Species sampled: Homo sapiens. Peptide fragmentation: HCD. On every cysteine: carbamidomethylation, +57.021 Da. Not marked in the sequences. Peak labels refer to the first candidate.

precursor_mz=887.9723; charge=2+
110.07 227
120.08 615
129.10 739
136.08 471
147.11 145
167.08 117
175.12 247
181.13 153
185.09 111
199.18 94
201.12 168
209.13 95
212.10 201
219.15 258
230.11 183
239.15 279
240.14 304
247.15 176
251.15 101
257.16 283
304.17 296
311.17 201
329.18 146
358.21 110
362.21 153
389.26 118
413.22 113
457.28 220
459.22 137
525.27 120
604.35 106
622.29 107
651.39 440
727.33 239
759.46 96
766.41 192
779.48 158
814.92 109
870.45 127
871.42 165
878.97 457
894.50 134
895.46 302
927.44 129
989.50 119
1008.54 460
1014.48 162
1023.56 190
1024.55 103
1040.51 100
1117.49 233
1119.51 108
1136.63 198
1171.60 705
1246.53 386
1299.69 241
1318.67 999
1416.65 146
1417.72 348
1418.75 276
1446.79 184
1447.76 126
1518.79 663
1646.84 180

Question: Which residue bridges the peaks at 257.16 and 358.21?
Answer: The two peaks differ by 101.05; this matches threonine (T), residue mass 101.05.

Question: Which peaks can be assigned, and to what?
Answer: {"y1 +R": 175.12, "y5": 651.39, "y6 +D": 766.41, "y7 +E": 895.46, "y8 +L": 1008.54, "y9 +Y": 1171.60, "y10 +F": 1318.67, "y12 +TV": 1518.79, "y13 +Q": 1646.84, "b2 +KQ": 257.16, "b3 +T": 358.21, "b4 +V": 457.28, "b5 +F": 604.35, "y13-H2O++": 814.92, "b2-H2O": 239.15, "b2-NH3": 240.14, "precursor-H2O++": 878.97, "internal TV": 201.12, "internal QT-H2O": 212.10, "internal VF-CO": 219.15, "internal QT": 230.11, "internal VF": 247.15, "internal QTV-H2O": 311.17, "internal QTV": 329.18, "Imm-F": 120.08, "Imm-Y": 136.08}

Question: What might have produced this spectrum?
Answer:
#1 KQTVFYLEDYLTVR: almost certain